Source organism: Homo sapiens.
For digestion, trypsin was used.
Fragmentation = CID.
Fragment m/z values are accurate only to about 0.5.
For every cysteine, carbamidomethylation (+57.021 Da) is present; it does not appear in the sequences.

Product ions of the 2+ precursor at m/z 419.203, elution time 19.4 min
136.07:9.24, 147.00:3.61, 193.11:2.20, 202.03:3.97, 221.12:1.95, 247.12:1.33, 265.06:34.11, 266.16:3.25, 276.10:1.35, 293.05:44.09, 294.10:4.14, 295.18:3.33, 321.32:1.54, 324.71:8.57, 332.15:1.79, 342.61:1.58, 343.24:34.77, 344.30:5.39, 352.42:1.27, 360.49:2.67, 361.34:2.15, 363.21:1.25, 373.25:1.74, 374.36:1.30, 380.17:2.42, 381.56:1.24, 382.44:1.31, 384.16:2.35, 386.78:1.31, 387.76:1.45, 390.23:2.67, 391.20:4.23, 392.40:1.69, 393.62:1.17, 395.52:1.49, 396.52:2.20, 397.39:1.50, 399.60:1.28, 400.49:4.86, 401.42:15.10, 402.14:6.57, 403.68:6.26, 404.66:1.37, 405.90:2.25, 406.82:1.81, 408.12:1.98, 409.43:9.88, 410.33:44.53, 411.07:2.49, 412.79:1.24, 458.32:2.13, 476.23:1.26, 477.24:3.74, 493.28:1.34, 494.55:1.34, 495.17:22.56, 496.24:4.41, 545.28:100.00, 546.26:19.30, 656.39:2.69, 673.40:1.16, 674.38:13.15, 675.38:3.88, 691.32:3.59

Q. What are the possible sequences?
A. YESDPVK - 0.98

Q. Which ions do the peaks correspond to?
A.
147.00: y1+
265.06: a2+
293.05: b2+
343.24: y3+
380.17: b3+
410.33: prec-H2O++
458.32: y4+
477.24: b4-H2O+
495.17: b4+
496.24: b4+ isotope
545.28: y5+
546.26: y5+ isotope
656.39: y6-H2O+
674.38: y6+
675.38: y6+ isotope
691.32: b6+